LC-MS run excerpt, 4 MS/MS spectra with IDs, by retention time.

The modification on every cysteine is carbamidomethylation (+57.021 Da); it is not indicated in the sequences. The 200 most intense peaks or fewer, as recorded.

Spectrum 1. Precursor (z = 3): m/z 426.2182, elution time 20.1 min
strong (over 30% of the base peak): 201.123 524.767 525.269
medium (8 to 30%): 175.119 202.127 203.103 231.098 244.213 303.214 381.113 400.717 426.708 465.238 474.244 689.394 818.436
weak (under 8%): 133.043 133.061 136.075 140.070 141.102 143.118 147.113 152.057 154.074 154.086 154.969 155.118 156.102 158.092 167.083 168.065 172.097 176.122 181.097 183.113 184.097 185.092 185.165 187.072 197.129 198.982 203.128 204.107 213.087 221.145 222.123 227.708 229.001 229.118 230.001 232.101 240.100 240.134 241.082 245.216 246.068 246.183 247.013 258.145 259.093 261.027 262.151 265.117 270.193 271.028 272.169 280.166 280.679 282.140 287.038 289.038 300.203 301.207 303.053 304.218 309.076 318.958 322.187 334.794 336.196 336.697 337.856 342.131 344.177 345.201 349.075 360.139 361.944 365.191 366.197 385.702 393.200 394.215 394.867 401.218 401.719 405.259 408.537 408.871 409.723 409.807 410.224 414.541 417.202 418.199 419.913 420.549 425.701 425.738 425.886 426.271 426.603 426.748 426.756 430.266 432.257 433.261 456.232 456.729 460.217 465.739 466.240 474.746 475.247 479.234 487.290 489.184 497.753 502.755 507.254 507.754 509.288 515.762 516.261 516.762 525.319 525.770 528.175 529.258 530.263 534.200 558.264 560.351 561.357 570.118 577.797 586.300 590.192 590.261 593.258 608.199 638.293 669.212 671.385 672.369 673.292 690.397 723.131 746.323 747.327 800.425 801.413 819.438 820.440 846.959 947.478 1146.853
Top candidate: DITEEEKEKR
Match confidence: 99%
Alternatives: none close
Peak assignments: 158.092 = y1-NH3, 175.119 = y1, 176.122 = y1 iso1, 201.123 = a2, 202.127 = a2 iso1, 203.103 = TE-CO internal, 203.128 = a2 iso2, 204.107 = TE-CO internal iso1, 213.087 = TE-H2O internal, 229.118 = b2, 231.098 = TE internal, 232.101 = TE internal iso1, 240.134 = EK-H2O internal, 241.082 = EE-H2O internal, 258.145 = EK internal, 259.093 = EE internal, 272.169 = y4-NH3^2, 280.679 = y4^2, 303.214 = y2, 304.218 = y2 iso1, 336.196 = y5-H2O^2, 336.697 = y5-H2O^2 iso1, 342.131 = TEE-H2O internal, 345.201 = y5^2, 360.139 = TEE internal, 400.717 = y6-H2O^2, 401.218 = y6-H2O^2 iso1, 401.719 = y6-H2O^2 iso2, 409.723 = y6^2, 410.224 = y6^2 iso1, 432.257 = y3, 433.261 = y3 iso1, 465.238 = y7-H2O^2, 465.739 = y7-H2O^2 iso1, 466.240 = y7-H2O^2 iso2, 474.244 = y7^2, 474.746 = y7^2 iso1, 475.247 = y7^2 iso2, 489.184 = TEEE internal, 515.762 = y8-H2O^2, 516.261 = y8-H2O^2 iso1, 516.762 = y8-H2O^2 iso2, 524.767 = y8^2, 525.269 = y8^2 iso1, 525.770 = y8^2 iso2, 560.351 = y4, 561.357 = y4 iso1, 671.385 = y5-H2O, 672.369 = y5-NH3, 689.394 = y5, 690.397 = y5 iso1, 800.425 = y6-H2O, 801.413 = y6-NH3, 818.436 = y6, 819.438 = y6 iso1, 820.440 = y6 iso2, 947.478 = y7

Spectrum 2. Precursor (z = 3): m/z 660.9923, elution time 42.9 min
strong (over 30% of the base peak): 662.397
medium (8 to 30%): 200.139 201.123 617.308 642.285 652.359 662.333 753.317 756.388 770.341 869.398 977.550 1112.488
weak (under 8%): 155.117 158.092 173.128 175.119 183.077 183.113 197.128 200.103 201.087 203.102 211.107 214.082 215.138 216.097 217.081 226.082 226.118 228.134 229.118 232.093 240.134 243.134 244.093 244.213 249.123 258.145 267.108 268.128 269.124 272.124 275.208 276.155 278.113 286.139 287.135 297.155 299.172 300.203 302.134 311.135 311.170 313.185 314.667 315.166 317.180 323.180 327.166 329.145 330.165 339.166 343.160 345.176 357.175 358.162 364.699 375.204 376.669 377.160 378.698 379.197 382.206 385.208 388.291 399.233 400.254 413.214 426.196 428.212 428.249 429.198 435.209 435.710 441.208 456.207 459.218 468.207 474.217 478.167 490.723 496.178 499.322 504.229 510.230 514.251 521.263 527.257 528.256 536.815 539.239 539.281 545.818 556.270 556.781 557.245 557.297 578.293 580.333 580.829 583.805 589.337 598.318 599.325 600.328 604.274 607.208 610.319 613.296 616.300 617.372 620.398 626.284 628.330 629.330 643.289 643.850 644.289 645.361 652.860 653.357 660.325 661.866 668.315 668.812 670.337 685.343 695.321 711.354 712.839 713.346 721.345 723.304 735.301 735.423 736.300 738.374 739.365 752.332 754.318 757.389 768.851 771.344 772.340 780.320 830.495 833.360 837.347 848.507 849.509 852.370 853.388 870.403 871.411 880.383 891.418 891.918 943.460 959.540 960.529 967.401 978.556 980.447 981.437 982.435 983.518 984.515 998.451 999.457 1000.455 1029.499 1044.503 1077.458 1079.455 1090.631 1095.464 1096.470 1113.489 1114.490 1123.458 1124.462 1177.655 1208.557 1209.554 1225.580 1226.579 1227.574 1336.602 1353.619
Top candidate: AKDLEAQLNEVQDNHEK
Match confidence: 99%
Alternatives: none close
Peak assignments: 183.077 = EA-H2O internal, 183.113 = b2-NH3, 200.103 = AQ internal, 200.139 = b2, 201.087 = EA internal, 201.123 = DL-CO internal, 215.138 = LE-CO internal, 216.097 = NE-CO internal, 226.082 = NE-H2O internal, 228.134 = LN internal, 229.118 = DL internal, 243.134 = LE internal, 244.093 = NE internal, 258.145 = y2-H2O, 267.108 = HE internal, 276.155 = y2, 297.155 = b3-H2O, 311.135 = EAQ-H2O internal, 313.185 = AQL internal, 314.667 = b6^2, 315.166 = b3, 329.145 = EAQ internal, 339.166 = LNE-H2O internal, 343.160 = NEV internal, 357.175 = LNE internal, 358.162 = DLE internal, 376.669 = y6-H2O^2, 377.160 = y6-NH3^2, 378.698 = b7^2, 379.197 = b7^2 iso1, 400.254 = a4, 413.214 = y3, 428.249 = b4, 429.198 = DLEA internal, 435.209 = y7^2, 435.710 = y7^2 iso1, 490.723 = y8-H2O^2, 496.178 = DNHE internal, 510.230 = y4-NH3, 527.257 = y4, 528.256 = y4 iso1, 539.281 = b5-H2O, 556.270 = y14^3, 556.781 = b10^2, 557.297 = b5, 610.319 = b6-H2O, 613.296 = y10^2, 628.330 = b6, 629.330 = b6 iso1, 642.285 = y5, 643.289 = y5 iso1, 668.315 = y11-H2O^2, 668.812 = y11-NH3^2, 712.839 = y12^2, 713.346 = y12^2 iso1, 738.374 = b7-H2O, 739.365 = b7-NH3, 752.332 = y6-H2O, 753.317 = y6-NH3, 754.318 = y6-NH3 iso1, 756.388 = b7, 757.389 = b7 iso1, 768.851 = y13-NH3^2, 770.341 = y6, 771.344 = y6 iso1, 891.418 = y15^2, 891.918 = y15^2 iso1, 980.447 = y8-H2O, 983.518 = b9, 984.515 = b9 iso1, 998.451 = y8, 999.457 = y8 iso1, 1000.455 = y8 iso2, 1095.464 = y9-NH3, 1096.470 = y9-NH3 iso1, 1112.488 = y9, 1113.489 = y9 iso1, 1114.490 = y9 iso2, 1208.557 = y10-NH3, 1209.554 = y10-NH3 iso1, 1225.580 = y10, 1226.579 = y10 iso1, 1227.574 = y10 iso2, 1336.602 = y11-NH3

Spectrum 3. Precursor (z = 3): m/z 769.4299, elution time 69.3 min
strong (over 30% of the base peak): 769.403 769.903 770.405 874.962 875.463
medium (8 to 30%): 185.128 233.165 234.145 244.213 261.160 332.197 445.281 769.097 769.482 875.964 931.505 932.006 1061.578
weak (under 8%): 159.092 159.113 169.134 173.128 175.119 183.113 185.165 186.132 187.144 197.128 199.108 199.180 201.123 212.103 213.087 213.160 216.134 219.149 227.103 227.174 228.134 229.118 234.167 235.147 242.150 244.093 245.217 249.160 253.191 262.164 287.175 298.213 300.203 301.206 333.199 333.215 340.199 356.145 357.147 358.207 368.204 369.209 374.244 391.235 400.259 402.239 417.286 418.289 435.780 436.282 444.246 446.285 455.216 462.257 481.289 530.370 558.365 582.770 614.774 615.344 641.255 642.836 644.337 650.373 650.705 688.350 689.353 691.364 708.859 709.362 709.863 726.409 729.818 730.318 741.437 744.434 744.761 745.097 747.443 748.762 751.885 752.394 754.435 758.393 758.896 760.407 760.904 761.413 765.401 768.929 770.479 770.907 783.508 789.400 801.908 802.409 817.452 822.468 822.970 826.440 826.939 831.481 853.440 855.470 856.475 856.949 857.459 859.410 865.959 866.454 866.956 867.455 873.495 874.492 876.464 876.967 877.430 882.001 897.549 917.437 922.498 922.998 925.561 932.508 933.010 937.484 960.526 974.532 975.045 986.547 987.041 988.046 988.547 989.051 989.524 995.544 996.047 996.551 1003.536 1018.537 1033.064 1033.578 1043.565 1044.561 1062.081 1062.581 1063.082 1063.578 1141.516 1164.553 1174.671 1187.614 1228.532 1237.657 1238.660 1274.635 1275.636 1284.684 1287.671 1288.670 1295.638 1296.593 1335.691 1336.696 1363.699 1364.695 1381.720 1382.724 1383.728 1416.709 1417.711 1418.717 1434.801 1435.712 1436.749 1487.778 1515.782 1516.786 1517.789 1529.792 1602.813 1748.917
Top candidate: AIFLIPNRPPPTLSTPEEVSK
Match confidence: 99%
Alternatives: none close
Peak assignments: 173.128 = LS-CO internal, 183.113 = LS-H2O internal, 185.128 = b2, 186.132 = b2 iso1, 199.108 = PT internal, 199.180 = LI-CO internal, 201.123 = LS internal, 212.103 = PN internal, 216.134 = y2-H2O, 227.103 = PE internal, 227.174 = LI internal, 229.118 = EV internal, 233.165 = IF-CO internal, 234.145 = y2, 234.167 = IF-CO internal iso1, 235.147 = y2 iso1, 261.160 = IF internal, 262.164 = IF internal iso1, 332.197 = b3, 333.199 = b3 iso1, 333.215 = y3, 356.145 = PEE internal, 357.147 = PEE internal iso1, 368.204 = PNR internal, 369.209 = PNR internal iso1, 374.244 = IFL internal, 417.286 = a4, 418.289 = a4 iso1, 444.246 = y4-H2O, 445.281 = b4, 446.285 = b4 iso1, 455.216 = PEEV internal, 462.257 = y4, 481.289 = IPNR internal, 530.370 = a5, 558.365 = b5, 642.836 = y12^2, 688.350 = y6, 689.353 = y6 iso1, 691.364 = y13^2, 760.407 = y14-H2O^2, 760.904 = y14-H2O^2 iso1, 789.400 = y7, 826.440 = y15^2, 826.939 = y15^2 iso1, 859.410 = y8-NH3, 865.959 = y16-H2O^2, 866.454 = y16-H2O^2 iso1, 866.956 = y16-H2O^2 iso2, 867.455 = y16-H2O^2 iso3, 874.962 = y16^2, 875.463 = y16^2 iso1, 875.964 = y16^2 iso2, 876.464 = y16^2 iso3, 922.498 = y17-H2O^2, 922.998 = y17-NH3^2, 925.561 = b8, 931.505 = y17^2, 932.006 = y17^2 iso1, 932.508 = y17^2 iso2, 933.010 = y17^2 iso3, 988.046 = y18^2, 988.547 = y18^2 iso1, 989.051 = y18^2 iso2, 989.524 = y9, 1061.578 = y19^2, 1062.081 = y19^2 iso1, 1062.581 = y19^2 iso2, 1063.082 = y19^2 iso3, 1187.614 = y11, 1363.699 = y13-H2O, 1364.695 = y13-H2O iso1, 1381.720 = y13, 1382.724 = y13 iso1, 1383.728 = y13 iso2, 1748.917 = y16

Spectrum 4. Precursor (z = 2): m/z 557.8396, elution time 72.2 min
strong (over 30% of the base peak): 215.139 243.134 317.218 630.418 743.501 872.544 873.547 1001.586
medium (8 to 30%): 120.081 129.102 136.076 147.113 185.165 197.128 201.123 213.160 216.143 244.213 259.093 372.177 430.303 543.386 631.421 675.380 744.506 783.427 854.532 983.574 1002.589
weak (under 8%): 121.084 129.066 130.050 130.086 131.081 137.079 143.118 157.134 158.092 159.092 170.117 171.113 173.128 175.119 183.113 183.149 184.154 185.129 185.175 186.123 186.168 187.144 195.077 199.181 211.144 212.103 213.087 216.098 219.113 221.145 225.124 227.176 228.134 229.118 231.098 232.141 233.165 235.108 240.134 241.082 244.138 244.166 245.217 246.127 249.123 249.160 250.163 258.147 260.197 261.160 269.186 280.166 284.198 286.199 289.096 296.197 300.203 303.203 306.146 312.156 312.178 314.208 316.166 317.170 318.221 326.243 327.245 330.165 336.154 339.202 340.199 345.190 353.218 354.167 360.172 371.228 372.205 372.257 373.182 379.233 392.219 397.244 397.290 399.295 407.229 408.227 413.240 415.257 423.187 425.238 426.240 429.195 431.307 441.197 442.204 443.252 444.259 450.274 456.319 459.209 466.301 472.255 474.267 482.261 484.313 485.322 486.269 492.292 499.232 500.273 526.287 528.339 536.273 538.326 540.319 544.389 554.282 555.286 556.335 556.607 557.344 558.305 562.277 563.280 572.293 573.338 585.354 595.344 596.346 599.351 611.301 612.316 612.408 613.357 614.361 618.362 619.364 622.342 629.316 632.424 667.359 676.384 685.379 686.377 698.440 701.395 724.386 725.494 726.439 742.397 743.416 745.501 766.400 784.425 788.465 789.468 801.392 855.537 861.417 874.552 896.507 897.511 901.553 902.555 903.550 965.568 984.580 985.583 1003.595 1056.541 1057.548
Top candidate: IEEISLLGLK
Match confidence: 99%
Alternatives: none close
Peak assignments: 129.102 = y1-H2O, 130.086 = y1-NH3, 143.118 = LG-CO internal, 147.113 = y1, 171.113 = LG internal, 173.128 = IS-CO internal, 183.113 = IS-H2O internal, 199.181 = LL-CO internal, 201.123 = IS internal, 215.139 = a2, 216.143 = a2 iso1, 225.124 = b2-H2O, 227.176 = LL internal, 231.098 = EE-CO internal, 241.082 = EE-H2O internal, 243.134 = b2, 244.138 = b2 iso1, 259.093 = EE internal, 260.197 = y2, 284.198 = LLG internal, 296.197 = ISL-H2O internal, 312.156 = EIS-H2O internal, 314.208 = ISL internal, 317.218 = y3, 318.221 = y3 iso1, 330.165 = EIS internal, 354.167 = b3-H2O, 371.228 = SLLG internal, 372.177 = b3, 372.257 = y7^2, 373.182 = b3 iso1, 430.303 = y4, 431.307 = y4 iso1, 443.252 = EISL internal, 444.259 = EISL internal iso1, 459.209 = EEIS internal, 492.292 = y9-H2O^2, 543.386 = y5, 544.389 = y5 iso1, 554.282 = b5-H2O, 555.286 = b5-H2O iso1, 572.293 = b5, 612.408 = y6-H2O, 630.418 = y6, 631.421 = y6 iso1, 632.424 = y6 iso2, 685.379 = b6, 725.494 = y7-H2O, 743.501 = y7, 744.506 = y7 iso1, 854.532 = y8-H2O, 855.537 = y8-H2O iso1, 872.544 = y8, 873.547 = y8 iso1, 874.552 = y8 iso2, 983.574 = y9-H2O, 984.580 = y9-H2O iso1, 985.583 = y9-H2O iso2, 1001.586 = y9, 1002.589 = y9 iso1, 1003.595 = y9 iso2

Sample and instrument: The sample under study is from Entamoeba histolytica HM-1:IMSS. Experimental condition: strain: HM-1:IMSS; material: trophozoites; genotype: empty vector (pEhEx-HA mock); treatment: DSP crosslinking; medium: BIS medium; extract: anti-HA co-immunoprecipitation eluate. Digestion was done with trypsin. The experiment used Orbitrap Fusion Lumos as its mass spectrometer.